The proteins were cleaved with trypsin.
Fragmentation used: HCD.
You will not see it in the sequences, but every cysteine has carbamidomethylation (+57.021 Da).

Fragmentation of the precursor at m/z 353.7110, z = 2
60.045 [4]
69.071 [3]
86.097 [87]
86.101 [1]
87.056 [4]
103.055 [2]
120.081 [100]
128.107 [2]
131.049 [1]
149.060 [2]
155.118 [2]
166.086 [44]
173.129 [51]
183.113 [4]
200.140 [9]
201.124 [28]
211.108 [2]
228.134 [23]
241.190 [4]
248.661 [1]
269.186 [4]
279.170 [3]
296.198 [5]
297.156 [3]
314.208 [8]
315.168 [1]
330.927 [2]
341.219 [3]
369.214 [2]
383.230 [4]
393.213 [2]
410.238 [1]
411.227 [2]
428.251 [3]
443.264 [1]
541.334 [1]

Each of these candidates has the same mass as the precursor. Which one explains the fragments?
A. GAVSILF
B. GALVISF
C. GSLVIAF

A, that is, GAVSILF.

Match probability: 90%
Matched peaks: 120.081 [imm(F)], 86.097 [imm(L/I)], 173.129 [internal SI-CO], 166.086 [y1], 201.124 [internal SI], 228.134 [b3], 200.140 [a3], 314.208 [internal SIL], 296.198 [internal SIL-H2O], 183.113 [internal SI-H2O], 60.045 [imm(S)], 297.156 [b4-H2O], 428.251 [b5], 279.170 [y2], 541.334 [b6], 410.238 [b5-H2O], 315.168 [b4]